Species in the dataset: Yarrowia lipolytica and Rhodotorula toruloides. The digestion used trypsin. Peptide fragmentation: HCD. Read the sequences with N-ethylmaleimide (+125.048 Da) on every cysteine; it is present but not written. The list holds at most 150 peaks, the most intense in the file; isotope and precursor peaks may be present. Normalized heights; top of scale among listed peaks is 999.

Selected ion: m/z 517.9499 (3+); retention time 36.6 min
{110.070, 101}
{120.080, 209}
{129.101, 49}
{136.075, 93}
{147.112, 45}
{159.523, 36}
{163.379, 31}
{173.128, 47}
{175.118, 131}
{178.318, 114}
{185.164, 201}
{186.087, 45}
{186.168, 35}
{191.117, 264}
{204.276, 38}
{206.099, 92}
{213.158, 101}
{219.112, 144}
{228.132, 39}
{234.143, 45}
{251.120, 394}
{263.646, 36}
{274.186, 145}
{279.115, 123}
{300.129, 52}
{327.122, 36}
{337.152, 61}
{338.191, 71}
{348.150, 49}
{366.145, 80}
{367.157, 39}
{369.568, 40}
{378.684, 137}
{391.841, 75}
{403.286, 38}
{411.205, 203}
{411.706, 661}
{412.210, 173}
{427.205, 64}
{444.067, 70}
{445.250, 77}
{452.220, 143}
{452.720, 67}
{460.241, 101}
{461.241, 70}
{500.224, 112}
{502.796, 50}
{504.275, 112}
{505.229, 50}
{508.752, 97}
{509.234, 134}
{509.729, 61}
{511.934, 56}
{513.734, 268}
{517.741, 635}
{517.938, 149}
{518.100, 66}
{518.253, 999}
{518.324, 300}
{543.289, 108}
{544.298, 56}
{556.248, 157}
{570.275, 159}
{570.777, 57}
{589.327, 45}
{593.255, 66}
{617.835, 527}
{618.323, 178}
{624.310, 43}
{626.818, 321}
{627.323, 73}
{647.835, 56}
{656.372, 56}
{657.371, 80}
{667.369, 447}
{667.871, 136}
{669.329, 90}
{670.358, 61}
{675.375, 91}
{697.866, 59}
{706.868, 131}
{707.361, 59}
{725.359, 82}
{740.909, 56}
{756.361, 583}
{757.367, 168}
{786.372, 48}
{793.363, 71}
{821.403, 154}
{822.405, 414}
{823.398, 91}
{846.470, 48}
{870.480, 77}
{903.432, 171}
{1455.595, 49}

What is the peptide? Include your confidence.
AFVGAVHSLHGTVTR (prob. 99%)

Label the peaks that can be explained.
y_12(2+) at 617.835 | y_13(2+) at 667.369 | a_2 at 191.117 | imm. F at 120.080 | b_2 at 219.112 | y_13(2+) 13C at 667.871 | y_1 at 175.118 | y_9(2+) at 504.275 | imm. H at 110.070 | y_8 at 870.480 | y_13(3+) at 445.250 | y_6 at 670.358 | y_14(2+) at 740.909 | y_11(2+) at 589.327 | internal VGA at 228.132